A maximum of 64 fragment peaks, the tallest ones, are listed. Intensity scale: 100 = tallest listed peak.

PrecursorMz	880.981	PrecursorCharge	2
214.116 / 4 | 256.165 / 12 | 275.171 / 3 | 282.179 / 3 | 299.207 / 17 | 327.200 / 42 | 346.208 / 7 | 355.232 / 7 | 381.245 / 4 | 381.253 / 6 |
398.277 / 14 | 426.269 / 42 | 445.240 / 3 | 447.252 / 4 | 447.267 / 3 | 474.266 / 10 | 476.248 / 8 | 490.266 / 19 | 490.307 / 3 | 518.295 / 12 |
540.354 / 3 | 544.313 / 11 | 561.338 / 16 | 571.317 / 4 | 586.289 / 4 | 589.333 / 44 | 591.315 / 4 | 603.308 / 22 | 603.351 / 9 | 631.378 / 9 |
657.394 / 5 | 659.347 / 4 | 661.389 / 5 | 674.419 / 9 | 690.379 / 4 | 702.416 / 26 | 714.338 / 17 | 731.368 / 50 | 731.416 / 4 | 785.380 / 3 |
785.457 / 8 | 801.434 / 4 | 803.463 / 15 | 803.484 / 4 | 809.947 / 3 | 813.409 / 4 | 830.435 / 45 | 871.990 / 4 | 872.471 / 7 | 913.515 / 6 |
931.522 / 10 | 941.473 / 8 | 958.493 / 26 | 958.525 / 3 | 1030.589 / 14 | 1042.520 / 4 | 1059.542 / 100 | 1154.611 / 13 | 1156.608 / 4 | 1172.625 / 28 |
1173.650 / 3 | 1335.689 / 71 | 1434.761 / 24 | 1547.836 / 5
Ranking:
- AAALVYLTQVQEQAQK: 99%
Calculated mass: 1759.9468 Da; Intensity explained: 84%; Cleavages seen: 13 of 15; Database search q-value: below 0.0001; Order not fixed by the main ion series: Q15-K16
Peak annotations: 1059.542 y(9) | 1335.689 y(11) | 731.368 y(6) | 830.435 y(7) | 589.333 b(6) | 327.200 b(4) | 426.269 b(5) | 1172.625 y(10) | 958.493 y(8) | 702.416 b(7) | 1434.761 y(12) | 603.308 y(5) | 299.207 a(4) | 714.338 y(6)-NH3 | 561.338 a(6) | 803.463 b(8) | 1030.589 b(10) | 398.277 a(5) | 1154.611 y(10)-H2O | 256.165 int AAL | 931.522 b(9) | 474.266 y(4) | 674.419 a(7) | 941.473 y(8)-NH3 | 785.457 b(8)-H2O | 346.208 y(3) | 872.471 prec-NH3²⁺ | 355.232 int AALV | 913.515 b(9)-H2O | 1547.836 y(13) | 813.409 y(7)-NH3 | 801.434 y(14)-NH3²⁺ | 571.317 b(6)-H2O | 214.116 b(3) | 1042.520 y(9)-NH3 | 659.347 y(11)-H2O²⁺ | 275.171 y(2) | 809.947 y(14)²⁺

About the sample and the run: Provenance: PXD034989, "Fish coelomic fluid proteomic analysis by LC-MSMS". Enzymatic digestion was performed using trypsin. The instrument used was timsTOF Pro.